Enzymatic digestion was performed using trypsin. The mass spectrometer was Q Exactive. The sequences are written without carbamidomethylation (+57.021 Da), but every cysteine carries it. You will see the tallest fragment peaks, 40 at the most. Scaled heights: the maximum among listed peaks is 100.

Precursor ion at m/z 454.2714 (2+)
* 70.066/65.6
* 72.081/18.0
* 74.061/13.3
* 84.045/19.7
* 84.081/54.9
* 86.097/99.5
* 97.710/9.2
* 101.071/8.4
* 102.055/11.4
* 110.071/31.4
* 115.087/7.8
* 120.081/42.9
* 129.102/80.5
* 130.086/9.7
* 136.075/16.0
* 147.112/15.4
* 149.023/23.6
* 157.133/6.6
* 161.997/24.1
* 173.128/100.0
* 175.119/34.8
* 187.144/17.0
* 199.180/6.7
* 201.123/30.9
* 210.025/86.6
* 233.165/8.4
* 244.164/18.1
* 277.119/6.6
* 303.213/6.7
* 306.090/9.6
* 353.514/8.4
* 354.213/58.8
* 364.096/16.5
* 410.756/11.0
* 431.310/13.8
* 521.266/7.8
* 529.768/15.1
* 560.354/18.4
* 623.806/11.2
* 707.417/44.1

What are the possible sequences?
SLFEKKR
Confidence: almost certain

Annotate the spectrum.
175.119 = y1+; 303.213 = y2+; 431.310 = y3+; 560.354 = y4+; 707.417 = y5+; 354.213 = y5++; 410.756 = y6++; 201.123 = b2+; 173.128 = a2+; 277.119 = int(FE); 84.045 = Imm-E-H2O; 84.081 = Imm-K-NH3; 86.097 = Imm-L/I; 102.055 = Imm-E; 120.081 = Imm-F